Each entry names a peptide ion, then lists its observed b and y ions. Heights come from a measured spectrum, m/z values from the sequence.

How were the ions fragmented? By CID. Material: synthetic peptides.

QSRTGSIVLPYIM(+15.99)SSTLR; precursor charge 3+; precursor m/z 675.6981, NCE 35
288.203 3 y2
365.696 4 b7^2
372.199 1 b3
389.251 7 y3
412.221 3 y7^2
415.230 22 b8^2
471.772 48 b9^2
473.247 3 b4
476.283 8 y4
520.298 8 b10^2
530.268 2 b5
542.279 100 y9^2
563.315 10 y5
598.821 40 y10^2
601.830 6 b11^2
617.300 3 b6
648.355 33 y11^2
658.372 22 b12^2
704.897 4 y12^2
710.350 12 y6
730.384 15 b7
731.890 9 b13^2
748.413 2 y13^2
775.406 10 b14^2
776.924 3 y14^2
818.922 14 b15^2
823.434 8 y7
827.448 5 y15^2
829.453 29 b8
869.446 9 b16^2
925.988 15 b17^2
942.537 54 b9
949.014 2 y17^2
986.498 6 y8
1083.550 78 y9
1196.634 3 y10
1202.653 1 b11
1295.703 1 y11

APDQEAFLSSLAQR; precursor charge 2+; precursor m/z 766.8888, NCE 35
284.124 5 b3
303.178 5 y2
374.215 16 y3
412.183 8 b4
461.261 2 y8^2
487.299 14 y4
496.780 4 y9^2
541.225 25 b5
561.301 2 y10^2
574.331 37 y5
612.262 17 b6
625.330 7 y11^2
661.363 100 y6
682.844 6 y12^2
731.370 43 y13^2
759.331 2 b7
774.447 58 y7
872.415 23 b8
921.515 70 y8
959.447 8 b9
992.552 76 y9
1046.479 3 b10
1121.595 30 y10
1159.563 6 b11
1230.600 3 b12
1249.654 9 y11
1358.659 4 b13
1364.680 11 y12

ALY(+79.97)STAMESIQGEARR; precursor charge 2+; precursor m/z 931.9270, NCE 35
331.220 7 y2
402.257 21 y3
428.158 22 b3
458.752 9 y8^2
515.190 8 b4
523.273 13 y9^2
531.300 6 y4
588.321 79 y5
616.238 6 b5
624.312 56 y11^2
674.836 46 y12^2
687.275 16 b6
716.380 41 y6
718.352 100 y13^2
818.315 11 b7
829.464 24 y7
839.866 54 y14^2
844.871 5 b15^2
896.408 21 y15^2
916.496 73 y8
947.358 12 b8
1034.390 8 b9
1045.538 29 y9
1147.474 4 b10
1176.579 23 y10
1247.616 4 y11
1275.533 7 b11
1332.554 6 b12
1348.664 1 y12
1461.597 7 b13
1532.634 2 b14
1678.725 1 y14
1688.735 17 b15

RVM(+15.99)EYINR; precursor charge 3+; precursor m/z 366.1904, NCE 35
128.592 3 b2^2
175.119 20 y1
201.627 16 y3^2
256.177 5 b2
266.631 10 b4^2
283.158 13 y4^2
289.162 47 y2
348.163 65 b5^2
402.246 100 y3
403.212 26 b3
404.705 14 b6^2
421.197 6 y6^2
461.726 29 b7^2
470.731 19 y7^2
532.255 36 b4
565.309 8 y4
694.352 4 y5
695.318 14 b5

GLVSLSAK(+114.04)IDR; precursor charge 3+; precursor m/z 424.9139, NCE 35
171.113 7 b2
270.181 3 b3
290.146 1 y2
323.188 2 y4^2
358.706 3 y5^2
402.222 4 y6^2
403.230 4 y3
435.756 1 b8^2
458.764 3 y7^2
502.280 22 y8^2
551.814 100 y9^2

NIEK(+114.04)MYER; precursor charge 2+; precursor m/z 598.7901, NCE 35
175.119 6 y1
228.134 19 b2
304.162 15 y2
357.177 13 b3
420.705 3 y5^2
447.213 2 b6^2
467.225 35 y3
485.227 39 y6^2
511.734 2 b7^2
541.769 76 y7^2
730.355 9 b5
840.403 47 y5
893.419 10 b6
969.446 100 y6
1022.461 11 b7
1082.530 1 y7

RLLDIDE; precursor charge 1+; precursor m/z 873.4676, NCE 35
383.277 6 b3
498.303 72 b4
611.388 8 b5
726.414 100 b6

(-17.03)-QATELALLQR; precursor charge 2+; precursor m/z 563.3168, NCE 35
175.119 8 y1
284.124 3 b3
303.178 50 y2
413.167 17 b4
416.262 100 y3
421.758 3 y7^2
472.282 13 y8^2
507.801 1 y9^2
526.251 51 b5
529.346 76 y4
597.288 86 b6
600.383 61 y5
710.372 87 b7
713.467 20 y6
823.456 61 b8
842.509 2 y7
951.515 3 b9

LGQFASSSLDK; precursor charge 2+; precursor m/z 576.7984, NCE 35
171.113 2 b2
262.140 7 y2
299.171 31 b3
354.182 1 y7^2
375.224 5 y3
446.240 19 b4
462.256 16 y4
491.746 36 y9^2
517.277 30 b5
520.256 5 y10^2
549.288 28 y5
604.309 6 b6
636.320 76 y6
691.341 5 b7
707.357 78 y7
778.373 2 b8
854.425 100 y8
891.457 4 b9
982.484 5 y9
1006.484 13 b10
1039.505 15 y10

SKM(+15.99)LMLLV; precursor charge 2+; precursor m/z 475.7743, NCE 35
216.134 5 b2
231.170 32 y2
344.254 16 y3
360.693 6 b6^2
363.170 7 b3
417.235 100 b7^2
432.258 2 y7^2
588.379 2 y5
607.294 28 b5
720.378 35 b6
735.414 5 y6
833.462 42 b7

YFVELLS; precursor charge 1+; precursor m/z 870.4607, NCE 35
311.139 1 b2
410.207 2 b3
461.261 2 y4
539.250 6 b4
652.334 33 b5
765.418 100 b6

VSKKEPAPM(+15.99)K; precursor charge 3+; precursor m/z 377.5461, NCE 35
147.113 13 y1
187.108 13 b2
196.104 4 y3^2
222.152 4 b4^2
280.149 67 y5^2
286.674 57 b5^2
294.148 7 y2
315.203 11 b3
335.200 9 b6^2
344.670 13 y6^2
370.719 67 b7^2
391.201 78 y3
408.718 9 y7^2
419.245 7 b8^2
443.298 20 b4
462.238 7 y4
472.765 63 y8^2
492.763 24 b9^2
516.281 100 y9^2
559.291 46 y5
572.340 22 b5
740.430 2 b7
816.428 4 y7